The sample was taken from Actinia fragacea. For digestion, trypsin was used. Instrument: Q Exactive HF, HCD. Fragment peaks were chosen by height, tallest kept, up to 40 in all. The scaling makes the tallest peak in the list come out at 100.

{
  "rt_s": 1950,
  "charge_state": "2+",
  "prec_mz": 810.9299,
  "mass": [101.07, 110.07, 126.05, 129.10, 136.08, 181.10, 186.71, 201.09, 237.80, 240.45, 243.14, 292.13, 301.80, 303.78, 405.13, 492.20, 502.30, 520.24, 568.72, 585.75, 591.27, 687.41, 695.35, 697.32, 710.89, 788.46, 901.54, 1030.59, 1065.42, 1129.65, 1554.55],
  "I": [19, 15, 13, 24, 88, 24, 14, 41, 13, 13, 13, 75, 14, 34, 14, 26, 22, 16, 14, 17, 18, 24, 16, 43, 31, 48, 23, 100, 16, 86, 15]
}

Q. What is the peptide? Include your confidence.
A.
1. AEYQVEITK(+57.02)LQNK: probable, 90%

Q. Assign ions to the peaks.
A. y_8 1030.59, imm Y 136.08, y_9 1129.65, YQ internal 292.13, y_6 788.46, b_2 201.09, y_11²⁺ 710.89, b_4 492.20, y_5 687.41, y_1-H2O 129.10, y_7 901.54, y_4 502.30, imm Q 101.07, b_5 591.27, EYQV internal 520.24, y_2-H2O 243.14

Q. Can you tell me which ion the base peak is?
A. The ion y_8 accounts for m/z 1030.59: the last 8 residues (EITKLQNK), charge 1+.

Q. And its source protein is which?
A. Major antigen-like (LOC116302485, A0A6P8ILG1, Actinia tenebrosa), residues 2654 to 2666.